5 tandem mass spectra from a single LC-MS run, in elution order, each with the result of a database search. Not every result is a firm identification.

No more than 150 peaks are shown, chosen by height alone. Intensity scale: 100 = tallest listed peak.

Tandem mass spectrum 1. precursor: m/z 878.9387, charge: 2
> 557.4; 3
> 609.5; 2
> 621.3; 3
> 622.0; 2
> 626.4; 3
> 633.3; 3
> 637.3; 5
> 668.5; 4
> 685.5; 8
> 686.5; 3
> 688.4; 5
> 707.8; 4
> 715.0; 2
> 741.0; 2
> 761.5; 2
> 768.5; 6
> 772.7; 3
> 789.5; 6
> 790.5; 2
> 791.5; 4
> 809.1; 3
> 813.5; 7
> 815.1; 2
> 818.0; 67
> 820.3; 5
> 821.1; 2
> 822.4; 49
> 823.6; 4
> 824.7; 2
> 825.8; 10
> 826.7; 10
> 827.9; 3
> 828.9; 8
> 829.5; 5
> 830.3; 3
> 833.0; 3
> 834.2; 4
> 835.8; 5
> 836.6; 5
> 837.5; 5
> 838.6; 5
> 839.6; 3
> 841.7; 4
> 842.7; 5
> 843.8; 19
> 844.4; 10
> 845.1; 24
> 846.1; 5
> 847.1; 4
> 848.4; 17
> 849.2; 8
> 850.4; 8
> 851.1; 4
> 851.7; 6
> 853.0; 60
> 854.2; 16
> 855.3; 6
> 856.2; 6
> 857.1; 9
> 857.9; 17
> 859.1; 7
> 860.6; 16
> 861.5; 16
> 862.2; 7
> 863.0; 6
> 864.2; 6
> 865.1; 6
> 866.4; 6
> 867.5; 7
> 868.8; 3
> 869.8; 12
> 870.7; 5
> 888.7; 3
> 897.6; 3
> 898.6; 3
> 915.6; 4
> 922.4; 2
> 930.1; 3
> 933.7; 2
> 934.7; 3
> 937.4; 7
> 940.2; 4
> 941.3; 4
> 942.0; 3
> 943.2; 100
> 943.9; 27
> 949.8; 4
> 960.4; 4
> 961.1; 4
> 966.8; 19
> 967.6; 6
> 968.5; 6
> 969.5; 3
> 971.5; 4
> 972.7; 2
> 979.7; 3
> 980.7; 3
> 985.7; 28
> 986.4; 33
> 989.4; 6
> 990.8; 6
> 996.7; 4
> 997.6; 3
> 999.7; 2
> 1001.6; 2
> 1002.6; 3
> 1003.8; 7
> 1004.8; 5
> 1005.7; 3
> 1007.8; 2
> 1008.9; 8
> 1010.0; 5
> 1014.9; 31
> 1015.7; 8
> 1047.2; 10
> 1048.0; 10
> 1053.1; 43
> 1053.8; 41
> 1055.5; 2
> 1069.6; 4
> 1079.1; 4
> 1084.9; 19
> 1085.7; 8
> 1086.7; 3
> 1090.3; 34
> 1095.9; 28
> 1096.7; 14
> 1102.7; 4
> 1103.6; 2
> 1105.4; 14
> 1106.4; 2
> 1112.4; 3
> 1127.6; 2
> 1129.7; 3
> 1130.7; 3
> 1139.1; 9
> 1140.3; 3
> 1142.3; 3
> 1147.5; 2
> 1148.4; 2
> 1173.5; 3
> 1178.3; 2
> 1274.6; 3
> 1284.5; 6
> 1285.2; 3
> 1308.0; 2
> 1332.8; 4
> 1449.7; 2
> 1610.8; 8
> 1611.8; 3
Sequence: (+43.01)-GPDGLTALEATDNQAIK, probability 0.40; something unlisted, probability 0.60
Labelled peaks: 688.4 [y6], 789.5 [y7], 860.6 [y8], 989.4 [y9], 1274.6 [y12], 768.5 [b8], 897.6 [b9], 1069.6 [b11], 1610.8 [b16], 637.3 [b7-18], 869.8 [precursor-18^2], 790.5 [y7 iso1], 1611.8 [b16 iso1]

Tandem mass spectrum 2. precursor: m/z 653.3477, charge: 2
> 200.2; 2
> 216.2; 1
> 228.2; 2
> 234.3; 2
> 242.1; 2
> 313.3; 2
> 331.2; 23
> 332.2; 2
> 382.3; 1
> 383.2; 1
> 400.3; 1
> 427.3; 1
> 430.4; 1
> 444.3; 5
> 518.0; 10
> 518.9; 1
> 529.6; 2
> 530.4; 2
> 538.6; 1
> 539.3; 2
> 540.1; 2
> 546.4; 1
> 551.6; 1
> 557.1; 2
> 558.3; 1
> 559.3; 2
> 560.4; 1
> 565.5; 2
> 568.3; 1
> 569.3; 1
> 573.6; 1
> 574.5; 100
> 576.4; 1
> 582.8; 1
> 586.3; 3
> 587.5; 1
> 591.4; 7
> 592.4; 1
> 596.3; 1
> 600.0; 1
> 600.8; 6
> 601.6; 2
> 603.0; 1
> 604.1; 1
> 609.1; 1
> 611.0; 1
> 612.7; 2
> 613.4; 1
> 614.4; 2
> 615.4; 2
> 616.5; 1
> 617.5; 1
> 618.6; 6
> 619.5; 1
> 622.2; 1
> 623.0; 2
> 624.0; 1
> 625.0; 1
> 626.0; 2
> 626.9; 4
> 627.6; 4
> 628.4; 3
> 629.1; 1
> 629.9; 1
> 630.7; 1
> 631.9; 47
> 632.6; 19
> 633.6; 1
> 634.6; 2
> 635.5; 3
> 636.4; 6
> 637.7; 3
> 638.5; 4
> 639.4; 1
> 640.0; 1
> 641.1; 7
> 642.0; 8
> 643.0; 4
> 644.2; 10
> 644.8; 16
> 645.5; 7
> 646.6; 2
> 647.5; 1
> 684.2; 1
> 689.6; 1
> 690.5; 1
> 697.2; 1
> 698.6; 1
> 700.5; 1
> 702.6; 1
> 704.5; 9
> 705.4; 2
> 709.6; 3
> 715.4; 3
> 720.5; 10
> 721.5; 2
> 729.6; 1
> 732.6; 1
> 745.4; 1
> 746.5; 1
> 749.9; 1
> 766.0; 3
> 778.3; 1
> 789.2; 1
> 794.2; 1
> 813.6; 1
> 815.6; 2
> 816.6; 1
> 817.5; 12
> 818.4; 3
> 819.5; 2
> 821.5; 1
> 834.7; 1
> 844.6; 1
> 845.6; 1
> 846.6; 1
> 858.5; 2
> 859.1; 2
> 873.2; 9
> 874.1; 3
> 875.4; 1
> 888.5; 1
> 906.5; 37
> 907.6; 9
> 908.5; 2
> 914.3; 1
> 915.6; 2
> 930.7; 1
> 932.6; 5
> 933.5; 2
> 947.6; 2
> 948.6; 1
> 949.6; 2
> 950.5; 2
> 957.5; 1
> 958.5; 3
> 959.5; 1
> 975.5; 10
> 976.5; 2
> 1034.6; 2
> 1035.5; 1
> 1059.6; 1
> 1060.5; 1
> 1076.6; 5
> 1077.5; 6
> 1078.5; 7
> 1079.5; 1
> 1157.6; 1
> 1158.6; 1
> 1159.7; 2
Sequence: (+43.01)-DIKWEFIPSK, probability 0.80; something unlisted, probability 0.20
Labelled peaks: 331.2 [y3], 444.3 [y4], 591.4 [y5], 720.5 [y6], 906.5 [y7], 1034.6 [y8], 518.0 [y8^2], 574.5 [y9^2], 586.3 [b4], 715.4 [b5], 975.5 [b7], 1159.7 [b9], 958.5 [b7-17], 644.2 [precursor-18^2], 592.4 [y5 iso1], 721.5 [y6 iso1], 907.6 [y7 iso1], 959.5 [b7-17 iso1], 976.5 [b7 iso1], 1035.5 [y8 iso1]

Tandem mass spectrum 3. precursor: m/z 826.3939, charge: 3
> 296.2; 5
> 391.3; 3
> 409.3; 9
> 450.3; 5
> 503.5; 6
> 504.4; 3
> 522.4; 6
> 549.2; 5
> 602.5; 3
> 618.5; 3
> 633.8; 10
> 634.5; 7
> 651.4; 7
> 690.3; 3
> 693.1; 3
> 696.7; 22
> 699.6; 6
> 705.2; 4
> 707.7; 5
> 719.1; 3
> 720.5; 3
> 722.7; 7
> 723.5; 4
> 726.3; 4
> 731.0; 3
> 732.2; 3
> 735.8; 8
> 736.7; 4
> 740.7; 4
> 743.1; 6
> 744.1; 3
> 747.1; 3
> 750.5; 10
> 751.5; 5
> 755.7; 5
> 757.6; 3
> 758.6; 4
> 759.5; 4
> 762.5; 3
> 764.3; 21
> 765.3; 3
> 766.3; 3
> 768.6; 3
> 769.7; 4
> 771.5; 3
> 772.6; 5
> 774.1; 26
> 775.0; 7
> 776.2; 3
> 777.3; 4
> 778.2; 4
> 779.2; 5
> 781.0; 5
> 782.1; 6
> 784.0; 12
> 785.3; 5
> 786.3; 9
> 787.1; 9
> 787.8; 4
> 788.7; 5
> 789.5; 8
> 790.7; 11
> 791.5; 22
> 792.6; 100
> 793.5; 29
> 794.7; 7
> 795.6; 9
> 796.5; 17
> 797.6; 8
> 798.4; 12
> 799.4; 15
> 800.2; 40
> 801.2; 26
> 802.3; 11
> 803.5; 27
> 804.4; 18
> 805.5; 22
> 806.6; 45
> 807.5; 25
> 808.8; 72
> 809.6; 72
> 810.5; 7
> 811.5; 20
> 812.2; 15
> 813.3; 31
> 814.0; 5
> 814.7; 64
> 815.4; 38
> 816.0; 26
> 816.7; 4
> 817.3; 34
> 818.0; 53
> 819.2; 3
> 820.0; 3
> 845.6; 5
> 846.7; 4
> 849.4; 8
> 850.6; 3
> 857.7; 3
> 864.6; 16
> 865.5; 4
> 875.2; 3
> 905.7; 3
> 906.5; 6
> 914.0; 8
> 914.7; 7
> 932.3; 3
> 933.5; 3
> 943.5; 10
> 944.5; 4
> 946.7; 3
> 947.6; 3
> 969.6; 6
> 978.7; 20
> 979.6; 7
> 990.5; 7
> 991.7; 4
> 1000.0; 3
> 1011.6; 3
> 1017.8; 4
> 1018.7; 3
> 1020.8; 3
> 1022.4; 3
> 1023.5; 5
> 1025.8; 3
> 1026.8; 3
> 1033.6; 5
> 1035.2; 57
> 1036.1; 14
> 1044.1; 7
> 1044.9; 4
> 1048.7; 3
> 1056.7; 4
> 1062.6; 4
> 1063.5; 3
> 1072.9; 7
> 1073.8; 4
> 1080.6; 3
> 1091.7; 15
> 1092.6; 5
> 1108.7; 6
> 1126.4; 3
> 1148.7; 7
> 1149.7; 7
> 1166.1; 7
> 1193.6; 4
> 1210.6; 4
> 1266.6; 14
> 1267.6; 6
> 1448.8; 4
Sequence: (+43.01)-DHIIEVVGSSMPLIGDHQDEDK, probability 0.75; something unlisted, probability 0.25
Labelled peaks: 771.5 [y6], 943.5 [y8], 1266.6 [y11], 633.8 [y11^2], 786.3 [y14^2], 814.7 [y15^2], 864.6 [y16^2], 914.0 [y17^2], 978.7 [y18^2], 1035.2 [y19^2], 1091.7 [y20^2], 774.1 [y21^3], 296.2 [b2], 409.3 [b3], 522.4 [b4], 651.4 [b5], 750.5 [b6], 849.4 [b7], 906.5 [b8], 1080.6 [b10], 796.5 [b15^2], 696.7 [b19^3], 751.5 [b6 iso1], 850.6 [b7 iso1], 944.5 [y8 iso1], 1267.6 [y11 iso1]

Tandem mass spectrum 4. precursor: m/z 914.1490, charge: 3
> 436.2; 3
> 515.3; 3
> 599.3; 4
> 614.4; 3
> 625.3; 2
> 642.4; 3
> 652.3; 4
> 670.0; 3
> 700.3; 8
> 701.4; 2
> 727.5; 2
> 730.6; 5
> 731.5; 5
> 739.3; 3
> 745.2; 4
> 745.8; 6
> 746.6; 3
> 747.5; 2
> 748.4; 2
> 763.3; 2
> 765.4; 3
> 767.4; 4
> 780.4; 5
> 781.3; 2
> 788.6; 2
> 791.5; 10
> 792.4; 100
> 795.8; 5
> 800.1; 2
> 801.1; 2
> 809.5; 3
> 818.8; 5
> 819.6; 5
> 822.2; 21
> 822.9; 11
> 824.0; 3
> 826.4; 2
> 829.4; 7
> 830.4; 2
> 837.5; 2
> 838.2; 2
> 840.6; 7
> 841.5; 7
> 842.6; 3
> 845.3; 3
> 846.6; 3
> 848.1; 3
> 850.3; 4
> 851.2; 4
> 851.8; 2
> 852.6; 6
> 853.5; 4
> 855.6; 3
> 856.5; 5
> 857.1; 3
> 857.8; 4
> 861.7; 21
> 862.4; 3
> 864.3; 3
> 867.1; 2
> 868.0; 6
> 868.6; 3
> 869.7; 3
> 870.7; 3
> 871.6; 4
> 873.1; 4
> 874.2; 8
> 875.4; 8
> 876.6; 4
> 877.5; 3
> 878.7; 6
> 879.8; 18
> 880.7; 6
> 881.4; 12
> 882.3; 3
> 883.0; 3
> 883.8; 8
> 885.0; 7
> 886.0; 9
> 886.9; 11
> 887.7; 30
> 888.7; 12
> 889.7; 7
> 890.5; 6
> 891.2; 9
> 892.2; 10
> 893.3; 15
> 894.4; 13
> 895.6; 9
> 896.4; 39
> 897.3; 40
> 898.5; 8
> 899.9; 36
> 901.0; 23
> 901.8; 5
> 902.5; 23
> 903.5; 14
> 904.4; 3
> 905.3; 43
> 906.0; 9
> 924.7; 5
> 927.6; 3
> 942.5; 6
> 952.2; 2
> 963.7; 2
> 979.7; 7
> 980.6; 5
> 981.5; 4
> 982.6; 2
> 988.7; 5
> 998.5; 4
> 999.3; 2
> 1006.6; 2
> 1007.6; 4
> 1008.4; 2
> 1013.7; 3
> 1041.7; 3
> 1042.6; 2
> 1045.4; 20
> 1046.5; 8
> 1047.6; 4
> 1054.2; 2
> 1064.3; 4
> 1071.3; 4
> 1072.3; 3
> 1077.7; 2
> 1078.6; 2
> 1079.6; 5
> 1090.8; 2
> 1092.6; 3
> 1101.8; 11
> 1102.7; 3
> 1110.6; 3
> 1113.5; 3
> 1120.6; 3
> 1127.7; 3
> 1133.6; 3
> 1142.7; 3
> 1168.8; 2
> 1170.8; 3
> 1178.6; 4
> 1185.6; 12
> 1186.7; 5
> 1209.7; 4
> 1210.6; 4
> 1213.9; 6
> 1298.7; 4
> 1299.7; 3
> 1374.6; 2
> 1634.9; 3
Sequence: (+43.01)-DGVSHLIQSGGLGGLQHNTVLVGWPR, probability 0.25; something unlisted, probability 0.75
Labelled peaks: 515.3 [y4], 614.4 [y5], 727.5 [y6], 927.6 [y8], 1041.7 [y9], 1178.6 [y10], 881.4 [y17^2], 1045.4 [y20^2], 1101.8 [y21^2], 861.7 [y25^3], 765.4 [b7], 893.3 [b8], 1042.6 [y9 iso1]

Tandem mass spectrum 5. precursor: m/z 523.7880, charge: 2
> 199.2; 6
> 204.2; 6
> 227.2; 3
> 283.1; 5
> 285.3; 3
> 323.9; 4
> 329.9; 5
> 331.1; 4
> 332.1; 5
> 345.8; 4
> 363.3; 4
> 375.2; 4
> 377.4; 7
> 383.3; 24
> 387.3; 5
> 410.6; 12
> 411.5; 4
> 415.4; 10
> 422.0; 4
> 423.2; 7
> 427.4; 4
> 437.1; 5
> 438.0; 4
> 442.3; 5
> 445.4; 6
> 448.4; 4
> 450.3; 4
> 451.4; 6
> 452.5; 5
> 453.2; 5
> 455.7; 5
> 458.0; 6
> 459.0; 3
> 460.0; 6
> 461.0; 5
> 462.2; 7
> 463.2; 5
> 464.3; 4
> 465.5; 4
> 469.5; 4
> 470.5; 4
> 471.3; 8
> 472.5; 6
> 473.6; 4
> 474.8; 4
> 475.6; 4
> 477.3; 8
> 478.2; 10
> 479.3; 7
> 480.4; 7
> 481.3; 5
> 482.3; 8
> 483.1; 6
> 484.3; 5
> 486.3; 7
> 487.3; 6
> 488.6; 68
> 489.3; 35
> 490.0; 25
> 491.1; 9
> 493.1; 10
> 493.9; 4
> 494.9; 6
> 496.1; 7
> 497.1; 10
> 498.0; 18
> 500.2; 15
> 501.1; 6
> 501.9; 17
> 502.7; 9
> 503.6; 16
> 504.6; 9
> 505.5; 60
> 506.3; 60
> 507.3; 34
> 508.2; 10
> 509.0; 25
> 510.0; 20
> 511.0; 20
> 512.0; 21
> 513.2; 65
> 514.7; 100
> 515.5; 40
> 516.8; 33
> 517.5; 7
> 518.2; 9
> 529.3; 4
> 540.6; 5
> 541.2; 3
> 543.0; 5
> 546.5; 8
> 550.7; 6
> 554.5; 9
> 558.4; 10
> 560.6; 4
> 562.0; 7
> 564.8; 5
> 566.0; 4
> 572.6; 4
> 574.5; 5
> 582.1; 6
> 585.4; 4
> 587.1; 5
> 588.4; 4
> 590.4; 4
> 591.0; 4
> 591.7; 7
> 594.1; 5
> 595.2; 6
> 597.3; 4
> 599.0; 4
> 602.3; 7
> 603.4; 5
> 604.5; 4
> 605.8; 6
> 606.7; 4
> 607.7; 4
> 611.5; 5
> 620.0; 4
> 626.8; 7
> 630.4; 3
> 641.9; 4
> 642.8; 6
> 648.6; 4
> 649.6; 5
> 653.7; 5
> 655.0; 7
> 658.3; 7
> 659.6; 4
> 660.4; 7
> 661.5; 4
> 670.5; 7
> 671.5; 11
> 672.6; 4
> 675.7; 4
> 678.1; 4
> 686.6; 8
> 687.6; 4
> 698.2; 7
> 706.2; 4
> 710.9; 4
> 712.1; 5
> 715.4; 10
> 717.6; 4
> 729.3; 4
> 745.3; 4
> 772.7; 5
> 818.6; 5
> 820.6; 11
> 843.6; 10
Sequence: (+43.01)-C(+57.02)ATILLQGK, probability 0.55; something unlisted, probability 0.45
Labelled peaks: 445.4 [y4], 558.4 [y5], 671.5 [y6], 843.6 [y8], 489.3 [b4], 602.3 [b5], 715.4 [b6], 471.3 [b4-18], 514.7 [precursor-18^2], 672.6 [y6 iso1]

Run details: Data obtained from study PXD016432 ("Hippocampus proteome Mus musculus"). Source species: Mus musculus. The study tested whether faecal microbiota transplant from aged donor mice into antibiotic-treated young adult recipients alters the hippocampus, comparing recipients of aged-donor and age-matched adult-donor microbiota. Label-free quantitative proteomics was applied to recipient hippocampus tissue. Protease used: trypsin. Fragmentation: CID; instrument: Orbitrap Fusion ETD. Fragment masses are of low resolution, good to about 0.5 m/z.